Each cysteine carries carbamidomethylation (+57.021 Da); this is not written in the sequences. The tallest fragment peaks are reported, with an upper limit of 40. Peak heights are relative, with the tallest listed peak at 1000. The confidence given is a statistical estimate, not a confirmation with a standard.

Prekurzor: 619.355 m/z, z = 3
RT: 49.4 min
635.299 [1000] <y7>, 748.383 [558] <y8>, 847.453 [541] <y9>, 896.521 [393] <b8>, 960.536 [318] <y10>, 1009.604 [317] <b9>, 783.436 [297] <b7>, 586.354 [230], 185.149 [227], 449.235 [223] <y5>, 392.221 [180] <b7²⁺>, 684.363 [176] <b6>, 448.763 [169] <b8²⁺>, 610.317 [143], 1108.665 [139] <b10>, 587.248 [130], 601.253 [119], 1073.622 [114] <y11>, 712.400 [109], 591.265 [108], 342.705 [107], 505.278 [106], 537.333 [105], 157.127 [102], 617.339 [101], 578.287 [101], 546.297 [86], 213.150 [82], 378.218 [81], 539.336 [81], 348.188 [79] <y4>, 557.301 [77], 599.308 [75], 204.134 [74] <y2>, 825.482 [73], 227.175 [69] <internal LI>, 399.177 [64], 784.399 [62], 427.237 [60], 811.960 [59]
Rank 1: AIKENQVLIVIGETGSGK (0.99)
Calculated monoisotopic mass: 1855.0415 Da; Cleavages seen: 9 of 17; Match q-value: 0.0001; Protein match: RNA helicase (TGME49_312280, A0A125YKC6); Species: Toxoplasma gondii; Neutral mass: 1855.043 Da; Stretches of unproven order: A1-Q6, G12-E13, G15-S16, G17-K18

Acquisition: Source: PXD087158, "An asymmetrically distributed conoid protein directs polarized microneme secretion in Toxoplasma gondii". The sample under study is from Toxoplasma gondii ME49. The sample: extract: streptavidin enrichment of biotinylated proteins, in-gel tryptic digest. Proteins were digested with trypsin.